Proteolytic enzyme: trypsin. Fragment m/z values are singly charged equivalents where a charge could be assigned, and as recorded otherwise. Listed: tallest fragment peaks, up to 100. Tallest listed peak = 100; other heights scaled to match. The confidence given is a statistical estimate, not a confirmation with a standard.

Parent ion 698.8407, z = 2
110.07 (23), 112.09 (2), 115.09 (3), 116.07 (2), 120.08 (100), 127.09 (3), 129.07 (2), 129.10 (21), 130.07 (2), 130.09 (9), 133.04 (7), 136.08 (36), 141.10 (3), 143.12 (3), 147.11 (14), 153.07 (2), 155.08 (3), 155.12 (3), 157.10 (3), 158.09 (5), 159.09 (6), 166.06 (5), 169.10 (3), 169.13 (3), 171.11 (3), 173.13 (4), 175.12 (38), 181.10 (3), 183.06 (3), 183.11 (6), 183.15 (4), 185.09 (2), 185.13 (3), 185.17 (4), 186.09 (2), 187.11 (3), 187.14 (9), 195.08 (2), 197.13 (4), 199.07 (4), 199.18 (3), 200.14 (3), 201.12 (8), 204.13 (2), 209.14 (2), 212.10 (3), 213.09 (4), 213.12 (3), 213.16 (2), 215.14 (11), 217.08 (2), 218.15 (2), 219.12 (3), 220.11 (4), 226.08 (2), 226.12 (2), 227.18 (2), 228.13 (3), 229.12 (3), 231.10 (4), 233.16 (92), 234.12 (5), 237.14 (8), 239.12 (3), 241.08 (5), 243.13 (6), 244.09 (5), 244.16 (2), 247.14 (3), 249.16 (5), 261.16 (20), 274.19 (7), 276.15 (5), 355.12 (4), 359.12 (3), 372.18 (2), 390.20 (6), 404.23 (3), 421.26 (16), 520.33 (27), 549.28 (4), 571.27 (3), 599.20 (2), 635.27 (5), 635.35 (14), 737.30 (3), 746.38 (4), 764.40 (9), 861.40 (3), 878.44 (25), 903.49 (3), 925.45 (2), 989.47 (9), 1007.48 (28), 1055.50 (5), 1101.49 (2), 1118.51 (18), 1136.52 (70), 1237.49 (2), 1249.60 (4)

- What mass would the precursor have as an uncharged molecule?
  Neutral mass: 1395.667 Da; formula: (m/z − 1.00728) × 2.

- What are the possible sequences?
  FIEENEDVFVR, 0.99

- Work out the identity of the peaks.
  120.08 = F immonium; 233.16 = a2; 1136.52 = y9; 175.12 = y1; 1007.48 = y8; 878.44 = y7; 261.16 = b2; 1118.51 = y9-H2O; 421.26 = y3; 635.35 = y5; 215.14 = IE-CO internal; 764.40 = y6; 989.47 = y8-H2O; 274.19 = y2; 243.13 = IE internal; 390.20 = b3; 158.09 = y1-NH3; 244.09 = EN internal; 746.38 = y6-H2O; 1249.60 = y10; 247.14 = VF internal; 404.23 = y3-NH3; 861.40 = y7-NH3; 359.12 = NED internal; 226.08 = EN-H2O internal; 112.09 = R-NH3 immonium

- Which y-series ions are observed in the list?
  y1, y2, y3, y5, y6, y7, y8, y9 and y10.

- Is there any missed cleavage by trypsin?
  Count: 0.

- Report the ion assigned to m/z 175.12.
  Peak m/z 175.12 -> y1: the last residue (R), charge 1+.